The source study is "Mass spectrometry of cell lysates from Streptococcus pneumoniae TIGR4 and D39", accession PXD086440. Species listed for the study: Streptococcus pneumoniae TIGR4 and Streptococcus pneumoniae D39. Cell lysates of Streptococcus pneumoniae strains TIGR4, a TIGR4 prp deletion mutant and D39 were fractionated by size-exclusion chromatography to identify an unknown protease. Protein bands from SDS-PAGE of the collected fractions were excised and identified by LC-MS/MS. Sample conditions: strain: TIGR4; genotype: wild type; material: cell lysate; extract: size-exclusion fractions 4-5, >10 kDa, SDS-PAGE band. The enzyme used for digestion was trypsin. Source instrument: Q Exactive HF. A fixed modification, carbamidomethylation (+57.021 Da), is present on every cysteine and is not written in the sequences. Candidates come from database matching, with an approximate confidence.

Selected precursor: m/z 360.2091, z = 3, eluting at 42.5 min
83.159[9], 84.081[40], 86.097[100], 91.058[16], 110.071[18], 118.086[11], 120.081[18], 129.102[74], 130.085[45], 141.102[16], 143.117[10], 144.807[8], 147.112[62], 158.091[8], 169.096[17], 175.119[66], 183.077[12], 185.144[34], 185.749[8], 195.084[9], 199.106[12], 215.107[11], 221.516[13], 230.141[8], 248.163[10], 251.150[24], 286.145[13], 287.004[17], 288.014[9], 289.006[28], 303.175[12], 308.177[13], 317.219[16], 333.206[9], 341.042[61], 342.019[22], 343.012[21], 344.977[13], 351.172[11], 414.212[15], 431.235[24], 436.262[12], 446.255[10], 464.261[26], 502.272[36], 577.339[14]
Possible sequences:
#1 LHGVGIAQQR - 99%
Calculated monoisotopic mass: 1077.6043 Da
Backbone bonds with an ion: 6 of 9
Order taken from the database: L1-H2, G3-G5
Identified fragments:
83.159[9] = ?, 84.081[40] = ?, 86.097[100] = imm(L/I), 91.058[16] = ?, 110.071[18] = imm(H), 118.086[11] = ?, 120.081[18] = ?, 129.102[74] = ?, 130.085[45] = ?, 141.102[16] = ?, 143.117[10] = ?, 144.807[8] = ?, 147.112[62] = ?, 158.091[8] = y(1)-17, 169.096[17] = ?, 175.119[66] = y(1), 183.077[12] = ?, 185.144[34] = ?, 185.749[8] = ?, 195.084[9] = ?, 199.106[12] = ?, 215.107[11] = ?, 221.516[13] = ?, 230.141[8] = ?, 248.163[10] = ?, 251.150[24] = b(2), 286.145[13] = ?, 287.004[17] = ?, 288.014[9] = ?, 289.006[28] = ?, 303.175[12] = y(2), 308.177[13] = ?, 317.219[16] = ?, 333.206[9] = ?, 341.042[61] = ?, 342.019[22] = ?, 343.012[21] = ?, 344.977[13] = ?, 351.172[11] = ?, 414.212[15] = y(3)-17, 431.235[24] = y(3), 436.262[12] = ?, 446.255[10] = b(5)-18, 464.261[26] = b(5), 502.272[36] = y(4), 577.339[14] = b(6)